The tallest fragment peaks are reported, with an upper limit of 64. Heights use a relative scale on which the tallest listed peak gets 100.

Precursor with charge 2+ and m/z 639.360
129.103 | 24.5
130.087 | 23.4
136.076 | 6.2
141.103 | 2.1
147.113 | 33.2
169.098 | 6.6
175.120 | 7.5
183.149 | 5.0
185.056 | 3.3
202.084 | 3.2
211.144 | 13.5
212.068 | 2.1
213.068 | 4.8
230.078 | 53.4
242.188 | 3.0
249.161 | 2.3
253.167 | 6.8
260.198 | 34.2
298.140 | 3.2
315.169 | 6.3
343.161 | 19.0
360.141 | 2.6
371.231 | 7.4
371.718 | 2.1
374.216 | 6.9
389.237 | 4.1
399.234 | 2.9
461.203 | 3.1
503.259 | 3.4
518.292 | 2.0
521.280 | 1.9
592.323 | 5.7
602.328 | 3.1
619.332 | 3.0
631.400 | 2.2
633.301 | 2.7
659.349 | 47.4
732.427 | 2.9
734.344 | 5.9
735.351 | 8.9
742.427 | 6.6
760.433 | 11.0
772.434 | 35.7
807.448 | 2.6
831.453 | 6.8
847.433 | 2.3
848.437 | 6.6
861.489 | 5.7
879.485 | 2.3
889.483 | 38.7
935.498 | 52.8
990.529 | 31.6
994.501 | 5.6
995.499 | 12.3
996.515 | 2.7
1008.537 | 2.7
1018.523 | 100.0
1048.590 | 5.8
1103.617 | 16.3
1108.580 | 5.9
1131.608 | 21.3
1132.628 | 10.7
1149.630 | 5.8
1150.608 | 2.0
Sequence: IREFLTEELK (almost certain)
Molecular formula: C58H96N14O18
Intensity explained: 50%
Bond coverage: 8 of 9
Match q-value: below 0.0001
From protein: Small ribosomal subunit protein uS3 (rpsC, Q57CR4)
Protein's organism: Brucella abortus
Precursor neutral mass: 1276.705 Da
Peak assignments:
147.113 y1
260.198 y2
389.237 y3
518.292 y4
619.332 y5
732.427 y6
879.485 y7
1008.537 y8
399.234 b3
760.433 b6
889.483 b7
1018.523 b8
1131.608 b9
129.103 y1-H2O
130.087 y1-NH3
242.188 y2-H2O
371.231 y3-H2O
861.489 y7-H2O
990.529 y8-H2O
253.167 b2-NH3
742.427 b6-H2O
371.718 b6-H2O^2
1103.617 a9
360.141 int TEE
Likely interfering peptide: DNIYLGVEAGAR (2+), giving y1 175.120, b2 230.078, b3 343.161, y4 374.216, y5 503.259, y6 602.328, y7 659.349, y8 772.434, y9 935.498

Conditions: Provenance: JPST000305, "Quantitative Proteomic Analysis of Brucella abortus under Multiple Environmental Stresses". Sample source (organism): Brucella abortus. Peptides were produced with trypsin as the protease. The mass spectrometer was Q Exactive.